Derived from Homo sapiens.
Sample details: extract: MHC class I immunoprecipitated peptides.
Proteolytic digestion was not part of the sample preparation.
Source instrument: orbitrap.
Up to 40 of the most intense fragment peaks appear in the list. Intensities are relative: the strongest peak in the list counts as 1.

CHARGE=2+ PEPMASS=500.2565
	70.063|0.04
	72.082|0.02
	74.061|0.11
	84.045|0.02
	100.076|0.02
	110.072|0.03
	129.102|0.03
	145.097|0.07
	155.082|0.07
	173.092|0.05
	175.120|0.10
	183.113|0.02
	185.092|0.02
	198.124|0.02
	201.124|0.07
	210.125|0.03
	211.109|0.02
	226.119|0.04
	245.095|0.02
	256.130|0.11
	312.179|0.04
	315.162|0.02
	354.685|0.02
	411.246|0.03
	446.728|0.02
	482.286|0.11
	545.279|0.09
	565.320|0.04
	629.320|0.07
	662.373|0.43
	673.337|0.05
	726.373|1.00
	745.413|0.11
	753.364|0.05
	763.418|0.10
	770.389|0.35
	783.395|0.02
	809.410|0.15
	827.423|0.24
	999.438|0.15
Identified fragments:
175.120: y1
312.179: y2
411.246: y3
482.286: y4
629.320: y5
315.162: y5++
726.373: y6
827.423: y7
173.092: b2
565.320: y5-CH4SO
662.373: y6-CH4SO
763.418: y7-CH4SO
809.410: y7-H2O
155.082: b2-H2O
256.130: b3-H2O
145.097: a2
245.095: int PM[Oxidation]
70.063: immonium P
72.082: immonium V
74.061: immonium T
110.072: immonium H
Peptide: ATTPM[Oxidation]AVHR, 99%
Modifications: oxidation on M5
Formula: C41H70N14O13S
Calculated monoisotopic mass: 998.4967 Da
Mass error: +1.7 ppm
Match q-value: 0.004
Protein's organism: Homo sapiens
Residues whose order the peaks leave open: A1-T2